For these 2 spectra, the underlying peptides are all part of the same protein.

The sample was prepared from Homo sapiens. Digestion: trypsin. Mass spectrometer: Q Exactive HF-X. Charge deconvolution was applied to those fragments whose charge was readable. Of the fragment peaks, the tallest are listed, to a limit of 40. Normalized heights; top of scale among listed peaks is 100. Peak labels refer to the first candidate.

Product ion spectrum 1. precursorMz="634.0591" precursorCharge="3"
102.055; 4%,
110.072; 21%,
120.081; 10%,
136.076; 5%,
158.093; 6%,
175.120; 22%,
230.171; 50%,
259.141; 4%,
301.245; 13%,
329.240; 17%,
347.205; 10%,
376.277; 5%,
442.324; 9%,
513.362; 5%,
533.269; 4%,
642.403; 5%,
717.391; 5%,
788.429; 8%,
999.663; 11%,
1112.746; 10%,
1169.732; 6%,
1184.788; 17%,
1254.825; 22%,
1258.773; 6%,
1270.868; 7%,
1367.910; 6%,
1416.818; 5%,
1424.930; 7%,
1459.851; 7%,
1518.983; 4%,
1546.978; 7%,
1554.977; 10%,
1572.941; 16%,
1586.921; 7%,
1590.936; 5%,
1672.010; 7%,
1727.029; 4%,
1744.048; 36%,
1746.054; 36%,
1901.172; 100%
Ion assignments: 175.12 y1; 347.21 y3; 533.27 y5; 717.39 y7; 788.43 y8; 1258.77 y10; 329.24 b1; 442.32 b2; 513.36 b3; 642.40 b4; 999.66 b5; 1112.75 b6; 1254.83 b8; 1367.91 b9; 1424.93 b10; 158.09 y1-NH3; 259.14 y2-NH3; 301.25 a1; 102.06 immonium E; 230.17 whole tag
First choice: (tmt)-VLAEK(tmt)LAAIGEATR
Chance of being right: 0.99

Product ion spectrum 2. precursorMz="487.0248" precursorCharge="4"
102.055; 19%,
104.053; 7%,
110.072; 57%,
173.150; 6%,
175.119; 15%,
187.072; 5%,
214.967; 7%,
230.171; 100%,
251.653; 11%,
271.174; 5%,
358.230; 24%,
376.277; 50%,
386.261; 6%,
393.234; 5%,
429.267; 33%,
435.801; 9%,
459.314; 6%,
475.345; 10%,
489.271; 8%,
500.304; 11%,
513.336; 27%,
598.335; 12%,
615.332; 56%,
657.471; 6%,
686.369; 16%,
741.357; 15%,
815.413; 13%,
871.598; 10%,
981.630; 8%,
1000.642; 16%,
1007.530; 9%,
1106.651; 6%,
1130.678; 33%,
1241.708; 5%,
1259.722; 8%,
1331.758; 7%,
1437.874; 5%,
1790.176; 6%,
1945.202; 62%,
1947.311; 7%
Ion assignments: 376.28 y1; 513.34 y2; 435.80 y3++; 1130.68 y5; 1259.72 y6; 358.23 b1; 429.27 b2; 500.30 b3; 615.33 b4; 686.37 b5; 815.41 b6; 981.63 y4-H2O; 1241.71 y6-H2O; 187.07 AD internal; 102.06 immonium E; 104.05 immonium M; 110.07 immonium H; 230.17 whole tag
First choice: (tmt)-QAADAEMEK(tmt)HK(tmt)
Chance of being right: 0.99

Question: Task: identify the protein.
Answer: Plectin (PLEC, Q15149).